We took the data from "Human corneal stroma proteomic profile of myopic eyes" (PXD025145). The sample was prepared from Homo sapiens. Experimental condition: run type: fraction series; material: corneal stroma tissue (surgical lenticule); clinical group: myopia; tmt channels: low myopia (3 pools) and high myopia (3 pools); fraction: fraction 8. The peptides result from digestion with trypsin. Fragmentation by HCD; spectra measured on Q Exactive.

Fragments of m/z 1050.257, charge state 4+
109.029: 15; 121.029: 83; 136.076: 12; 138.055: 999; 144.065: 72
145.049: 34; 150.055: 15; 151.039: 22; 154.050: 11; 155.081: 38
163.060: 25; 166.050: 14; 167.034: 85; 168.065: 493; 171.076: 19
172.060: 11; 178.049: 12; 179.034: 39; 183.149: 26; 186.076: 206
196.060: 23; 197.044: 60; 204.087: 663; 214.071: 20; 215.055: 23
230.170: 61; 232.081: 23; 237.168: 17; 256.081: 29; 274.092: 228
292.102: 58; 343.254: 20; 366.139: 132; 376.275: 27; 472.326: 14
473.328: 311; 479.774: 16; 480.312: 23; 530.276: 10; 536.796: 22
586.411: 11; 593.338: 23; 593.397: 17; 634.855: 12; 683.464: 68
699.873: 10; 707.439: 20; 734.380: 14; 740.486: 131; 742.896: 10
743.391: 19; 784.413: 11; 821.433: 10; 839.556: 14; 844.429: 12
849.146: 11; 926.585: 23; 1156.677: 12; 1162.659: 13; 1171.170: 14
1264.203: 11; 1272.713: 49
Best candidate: [TMT6plex]-LHINHNNLTESVGPLPK[TMT6plex] with an N-glycan of about 1857 Da, composition not settled, probability 90%
Neutral mass: 4196.999 Da
Labelled peaks: 376.28 y1, 473.33 y2, 237.17 y2^2, 586.41 y3, 683.46 y4, 740.49 y5, 839.56 y6, 926.59 y7, 1156.68 y9, 343.25 b1, 480.31 b2, 593.40 b3, 707.44 b4, 479.77 b6^2, 536.80 b7^2, 593.34 b8^2, 634.86 b9-H2O^2, 699.87 b10-NH3^2, 742.90 b11-H2O^2, 743.39 b11-NH3^2, 821.43 b13-NH3^2, 138.06 HexNAc fragment, 144.07 HexNAc fragment, 168.07 HexNAc-2H2O, 186.08 HexNAc-H2O, 204.09 HexNAc, 274.09 NeuAc-H2O, 292.10 NeuAc, 366.14 HexHexNAc, 1171.17 Y0^2, 1272.71 Y1^2, 155.08 int GP, 230.17 intact tag